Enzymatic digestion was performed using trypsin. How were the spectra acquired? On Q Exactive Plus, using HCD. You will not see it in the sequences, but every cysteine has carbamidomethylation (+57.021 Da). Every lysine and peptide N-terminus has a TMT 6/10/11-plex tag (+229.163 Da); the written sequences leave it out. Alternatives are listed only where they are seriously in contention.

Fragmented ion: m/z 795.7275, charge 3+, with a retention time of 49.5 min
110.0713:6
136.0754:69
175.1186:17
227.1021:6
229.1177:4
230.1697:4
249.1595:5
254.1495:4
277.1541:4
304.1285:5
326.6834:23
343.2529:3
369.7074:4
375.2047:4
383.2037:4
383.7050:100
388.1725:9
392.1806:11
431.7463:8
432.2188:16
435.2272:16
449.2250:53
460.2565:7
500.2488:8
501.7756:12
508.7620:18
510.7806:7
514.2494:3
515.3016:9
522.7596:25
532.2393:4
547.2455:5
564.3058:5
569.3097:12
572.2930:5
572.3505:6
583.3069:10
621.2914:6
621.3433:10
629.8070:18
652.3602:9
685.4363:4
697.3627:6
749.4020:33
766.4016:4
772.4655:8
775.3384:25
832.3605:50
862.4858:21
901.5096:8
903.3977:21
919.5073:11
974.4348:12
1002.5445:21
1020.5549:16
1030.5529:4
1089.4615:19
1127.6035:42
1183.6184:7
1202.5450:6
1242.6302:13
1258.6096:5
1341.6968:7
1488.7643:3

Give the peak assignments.
immonium Y = 136.08, y1+ = 175.12, int LD = 229.12, intact tag = 230.17, int YL-CO = 249.16, int YL = 277.15, b1+ = 343.25, y6++ = 388.17, int YLD = 392.18, y3+ = 432.22, y4+ = 547.25, b3+ = 621.34, b4+ = 749.40, y6+ = 775.34, y7+ = 832.36, b5+ = 862.49, y8+ = 903.40, b6+ = 919.51, y9+ = 974.43, b7-H2O+ = 1002.54, b7+ = 1020.55, y10+ = 1089.46, b8+ = 1183.62, y11+ = 1202.55

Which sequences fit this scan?
LYDQIGTYLDAAGPMDQER
P(correct): 0.99

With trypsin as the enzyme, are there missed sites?
There are none.

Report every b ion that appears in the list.
b1, b3, b4, b5, b6, b7 and b8.